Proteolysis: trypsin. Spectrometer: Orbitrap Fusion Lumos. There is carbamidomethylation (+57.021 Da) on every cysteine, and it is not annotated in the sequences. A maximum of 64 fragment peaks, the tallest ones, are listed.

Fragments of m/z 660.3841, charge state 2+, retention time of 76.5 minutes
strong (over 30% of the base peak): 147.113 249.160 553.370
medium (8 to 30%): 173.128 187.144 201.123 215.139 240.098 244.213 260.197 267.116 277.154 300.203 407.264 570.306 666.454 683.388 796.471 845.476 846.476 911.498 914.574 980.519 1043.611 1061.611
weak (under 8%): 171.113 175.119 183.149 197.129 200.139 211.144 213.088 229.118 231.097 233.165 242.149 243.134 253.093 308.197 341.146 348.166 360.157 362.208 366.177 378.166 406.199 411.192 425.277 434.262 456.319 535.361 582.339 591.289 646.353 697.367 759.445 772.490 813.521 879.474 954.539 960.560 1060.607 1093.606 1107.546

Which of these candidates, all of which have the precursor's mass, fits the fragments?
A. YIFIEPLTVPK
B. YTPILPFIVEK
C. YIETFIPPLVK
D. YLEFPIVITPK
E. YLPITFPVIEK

Answer: C
Matched b and y ions stand at 3 for A, 1 for B, 10 for C, 5 for D and 3 for E.

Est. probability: 98%
Peak assignments: 147.113 y1, 456.319 y4, 553.370 y5, 666.454 y6, 813.521 y7, 407.264 y7++, 914.574 y8, 1043.611 y9, 277.154 b2, 406.199 b3, 249.160 a2, 183.149 internal-IP-CO, 211.144 internal-IP, 213.088 internal-ET-H2O, 215.139 internal-IE-CO, 231.097 internal-ET, 243.134 internal-IE, 308.197 internal-IPP, 360.157 internal-ETF-H2O, 362.208 internal-TFI, 378.166 internal-ETF